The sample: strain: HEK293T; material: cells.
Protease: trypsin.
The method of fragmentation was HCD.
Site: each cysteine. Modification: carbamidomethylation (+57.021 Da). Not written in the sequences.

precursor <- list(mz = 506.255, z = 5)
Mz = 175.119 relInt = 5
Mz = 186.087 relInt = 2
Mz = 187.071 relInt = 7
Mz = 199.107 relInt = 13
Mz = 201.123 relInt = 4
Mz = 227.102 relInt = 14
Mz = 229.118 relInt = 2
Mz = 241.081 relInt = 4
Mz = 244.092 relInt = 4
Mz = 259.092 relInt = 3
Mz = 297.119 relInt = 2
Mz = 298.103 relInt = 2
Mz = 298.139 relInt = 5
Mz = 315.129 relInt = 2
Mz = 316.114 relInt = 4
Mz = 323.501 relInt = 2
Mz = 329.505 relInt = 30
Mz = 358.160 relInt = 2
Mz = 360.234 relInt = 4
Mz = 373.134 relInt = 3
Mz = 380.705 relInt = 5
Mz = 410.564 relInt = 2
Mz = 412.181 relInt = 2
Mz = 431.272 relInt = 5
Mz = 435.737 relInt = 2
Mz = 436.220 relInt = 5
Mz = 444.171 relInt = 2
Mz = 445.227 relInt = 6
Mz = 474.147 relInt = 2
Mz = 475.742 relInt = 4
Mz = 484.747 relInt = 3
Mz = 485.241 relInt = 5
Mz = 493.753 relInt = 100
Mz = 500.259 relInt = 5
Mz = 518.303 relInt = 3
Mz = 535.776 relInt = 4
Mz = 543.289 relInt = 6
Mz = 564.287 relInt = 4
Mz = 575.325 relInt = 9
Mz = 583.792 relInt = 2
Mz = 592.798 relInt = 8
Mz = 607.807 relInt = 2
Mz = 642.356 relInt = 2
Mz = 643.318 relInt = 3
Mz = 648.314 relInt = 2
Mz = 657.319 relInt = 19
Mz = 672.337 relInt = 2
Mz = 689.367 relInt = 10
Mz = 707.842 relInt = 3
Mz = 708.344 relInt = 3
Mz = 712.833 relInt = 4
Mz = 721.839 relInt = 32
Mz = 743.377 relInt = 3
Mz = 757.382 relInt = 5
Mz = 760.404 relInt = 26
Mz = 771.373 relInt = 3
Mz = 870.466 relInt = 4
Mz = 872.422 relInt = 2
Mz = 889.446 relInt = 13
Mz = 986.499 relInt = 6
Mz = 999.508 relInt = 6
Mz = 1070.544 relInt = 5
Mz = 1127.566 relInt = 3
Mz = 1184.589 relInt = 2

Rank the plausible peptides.
KKGQEADLEAGGEEVPEANGSAGKR
Match confidence: very high, 99%

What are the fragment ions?
175.119 (y1), 360.234 (y3), 431.272 (y4), 518.303 (y5), 575.325 (y6), 689.367 (y7), 760.404 (y8), 380.705 (y8(2+)), 889.446 (y9), 445.227 (y9(2+)), 986.499 (y10), 493.753 (y10(2+)), 329.505 (y10(3+)), 543.289 (y11(2+)), 607.807 (y12(2+)), 642.356 (b6), 757.382 (b7), 870.466 (b8), 435.737 (b8(2+)), 999.508 (b9), 500.259 (b9(2+)), 1070.544 (b10), 535.776 (b10(2+)), 1127.566 (b11), 564.287 (b11(2+)), 1184.589 (b12), 592.798 (b12(2+)), 657.319 (b13(2+)), 721.839 (b14(2+)), 771.373 (b15(2+)), 743.377 (y8-NH3), 872.422 (y9-NH3), 436.220 (y9-H2O(2+)), 484.747 (y10-H2O(2+)), 485.241 (y10-NH3(2+)), 583.792 (b12-H2O(2+)), 648.314 (b13-H2O(2+)), 712.833 (b14-H2O(2+)), 186.087 (GQ internal), 187.071 (AD internal), 199.107 (PE-CO internal), 201.123 (DL-CO internal), 227.102 (PE internal), 229.118 (DL internal), 241.081 (EE-H2O internal), 244.092 (GGE internal), 259.092 (EE internal), 297.119 (GQE-H2O internal), 298.103 (EAD-H2O internal), 298.139 (PEA internal), 315.129 (GQE internal), 316.114 (EAD internal), 358.160 (DLE internal), 373.134 (GGEE internal), 412.181 (PEAN internal), 444.171 (QEAD internal)

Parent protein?
Cell growth-regulating nucleolar protein (LYAR, Q9NX58), residues 224 to 248.

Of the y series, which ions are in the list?
y1, y3, y4, y5, y6, y7, y8, y9, y10, y11 and y12.

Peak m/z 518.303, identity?
The annotation at m/z 518.303 is y5, which stands for the last 5 residues (SAGKR), charge 1+.